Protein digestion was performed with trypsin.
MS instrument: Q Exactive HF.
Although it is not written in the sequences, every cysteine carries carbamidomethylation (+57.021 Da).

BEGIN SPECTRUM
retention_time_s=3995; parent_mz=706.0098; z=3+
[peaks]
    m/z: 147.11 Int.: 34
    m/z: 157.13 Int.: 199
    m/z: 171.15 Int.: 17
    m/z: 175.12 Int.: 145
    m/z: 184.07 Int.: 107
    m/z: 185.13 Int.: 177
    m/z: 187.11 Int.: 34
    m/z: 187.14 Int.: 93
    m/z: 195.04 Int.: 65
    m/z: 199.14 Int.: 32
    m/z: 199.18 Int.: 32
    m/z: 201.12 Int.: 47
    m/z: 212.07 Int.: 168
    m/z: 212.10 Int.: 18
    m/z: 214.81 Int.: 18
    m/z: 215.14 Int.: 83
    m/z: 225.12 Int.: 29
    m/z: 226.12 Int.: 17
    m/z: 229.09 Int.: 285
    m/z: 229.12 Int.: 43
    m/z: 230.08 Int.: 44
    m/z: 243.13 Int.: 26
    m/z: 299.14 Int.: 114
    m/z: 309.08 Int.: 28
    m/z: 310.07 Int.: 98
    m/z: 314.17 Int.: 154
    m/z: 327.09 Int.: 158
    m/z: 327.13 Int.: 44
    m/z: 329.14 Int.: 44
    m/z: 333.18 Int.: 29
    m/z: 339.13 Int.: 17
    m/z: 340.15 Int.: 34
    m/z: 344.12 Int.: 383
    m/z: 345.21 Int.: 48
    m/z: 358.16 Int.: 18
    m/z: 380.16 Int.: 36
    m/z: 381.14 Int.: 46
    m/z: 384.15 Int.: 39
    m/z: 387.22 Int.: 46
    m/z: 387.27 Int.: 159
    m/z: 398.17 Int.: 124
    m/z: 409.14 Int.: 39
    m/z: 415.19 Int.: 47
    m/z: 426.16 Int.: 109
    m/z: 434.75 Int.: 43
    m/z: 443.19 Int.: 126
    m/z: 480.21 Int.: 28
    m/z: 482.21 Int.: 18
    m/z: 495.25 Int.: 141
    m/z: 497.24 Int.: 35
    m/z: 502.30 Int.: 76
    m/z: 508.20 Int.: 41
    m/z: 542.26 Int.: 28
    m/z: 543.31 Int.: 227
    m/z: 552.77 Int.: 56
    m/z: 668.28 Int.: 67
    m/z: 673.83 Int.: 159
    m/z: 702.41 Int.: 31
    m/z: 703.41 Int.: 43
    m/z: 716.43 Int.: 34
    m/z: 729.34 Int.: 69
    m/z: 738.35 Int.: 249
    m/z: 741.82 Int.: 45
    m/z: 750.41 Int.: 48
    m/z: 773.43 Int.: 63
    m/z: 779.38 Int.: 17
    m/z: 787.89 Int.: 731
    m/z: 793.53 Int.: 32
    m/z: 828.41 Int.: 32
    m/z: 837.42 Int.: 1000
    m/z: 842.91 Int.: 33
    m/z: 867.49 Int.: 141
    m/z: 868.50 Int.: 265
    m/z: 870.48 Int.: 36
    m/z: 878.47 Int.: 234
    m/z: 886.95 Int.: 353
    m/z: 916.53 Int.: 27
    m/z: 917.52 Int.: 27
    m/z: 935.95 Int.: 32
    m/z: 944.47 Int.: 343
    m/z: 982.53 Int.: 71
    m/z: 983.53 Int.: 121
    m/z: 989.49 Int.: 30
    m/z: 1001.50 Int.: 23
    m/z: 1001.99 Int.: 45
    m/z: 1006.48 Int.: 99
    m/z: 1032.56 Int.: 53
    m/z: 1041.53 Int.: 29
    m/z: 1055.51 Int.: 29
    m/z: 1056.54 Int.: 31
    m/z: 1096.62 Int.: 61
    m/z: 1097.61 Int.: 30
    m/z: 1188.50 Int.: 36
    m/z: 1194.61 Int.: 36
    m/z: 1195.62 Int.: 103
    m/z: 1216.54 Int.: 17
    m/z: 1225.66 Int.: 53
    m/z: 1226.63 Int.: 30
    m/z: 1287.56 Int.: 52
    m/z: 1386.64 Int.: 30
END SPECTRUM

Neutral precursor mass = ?
2115.008 Da, obtained as 3 × (m/z − 1.00728).

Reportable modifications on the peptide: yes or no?
No modifications to list.

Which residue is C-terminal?
It is arginine (R).

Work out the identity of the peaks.
VV-CO internal (171.15) | y(1) (175.12) | VV internal (199.14) | VE-CO internal (201.12) | b(2)-NH3 (212.07) | EL-CO internal (215.14) | EL-H2O internal (225.12) | b(2) (229.09) | VE internal (229.12) | ND internal (230.08) | EL internal (243.13) | b(3)-NH3 (327.09) | NDV internal (329.14) | LED-H2O internal (340.15) | b(3) (344.12) | LED internal (358.16) | y(6)²⁺ (387.22) | y(3) (387.27) | a(4) (415.19) | b(4)-NH3 (426.16) | b(4) (443.19) | y(8)²⁺ (495.25) | y(4) (502.30) | b(5) (542.26) | y(9)²⁺ (552.77) | y(11)²⁺ (673.83) | y(12)-H2O²⁺ (729.34) | y(12)²⁺ (738.35) | y(6) (773.43) | y(13)²⁺ (787.89) | y(14)-H2O²⁺ (828.41) | y(14)²⁺ (837.42) | y(15)²⁺ (886.95) | y(16)-NH3²⁺ (935.95) | y(16)²⁺ (944.47) | y(8) (989.49) | y(10)-NH3 (1216.54)

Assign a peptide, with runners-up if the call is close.
NNDVVVELEDTDRDDVLR (very high)
Another precursor seems to contribute: AIEIDPNIPIEGK, 2+, precursor 704.89. Ions: y(1) (147.11) | b(2) (185.13) | b(3) (314.17) | y(3) (333.18) | y(5) (543.31) | y(8) (867.49)